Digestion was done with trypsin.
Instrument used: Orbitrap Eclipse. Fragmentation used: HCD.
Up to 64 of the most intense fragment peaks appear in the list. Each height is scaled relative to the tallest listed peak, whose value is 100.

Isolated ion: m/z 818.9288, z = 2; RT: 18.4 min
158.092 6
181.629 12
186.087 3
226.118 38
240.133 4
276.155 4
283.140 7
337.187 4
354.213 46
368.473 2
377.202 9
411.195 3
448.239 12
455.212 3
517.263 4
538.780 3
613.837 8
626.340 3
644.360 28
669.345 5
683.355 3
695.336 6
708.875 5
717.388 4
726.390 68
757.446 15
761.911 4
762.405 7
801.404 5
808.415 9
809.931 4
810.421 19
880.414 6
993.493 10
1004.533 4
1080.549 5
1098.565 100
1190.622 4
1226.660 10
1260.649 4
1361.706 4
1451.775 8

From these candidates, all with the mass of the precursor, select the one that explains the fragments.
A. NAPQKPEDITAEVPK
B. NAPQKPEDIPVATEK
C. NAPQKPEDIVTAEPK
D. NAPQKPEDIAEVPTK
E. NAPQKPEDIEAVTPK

The answer is B. Matches among the b and y ions: 13 for A, 18 for B, 13 for C, 13 for D and 13 for E.

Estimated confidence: very high
Marked peaks:
158.092,a2
186.087,b2
226.118,internal PQ
276.155,y2
283.140,b3
354.213,internal PQK
377.202,y3
411.195,b4
448.239,y4
455.212,internal PEDI
613.837,y11++
644.360,y6
669.345,y12-NH3++
695.336,internal PQKPED
717.388,y13-H2O++
726.390,y13++
757.446,y7
761.911,y14++
809.931,precursor-H2O++
810.421,precursor-NH3++
880.414,b8
993.493,b9
1080.549,y10-H2O
1098.565,y10
1226.660,y11
1260.649,b12
1361.706,b13
1451.775,y13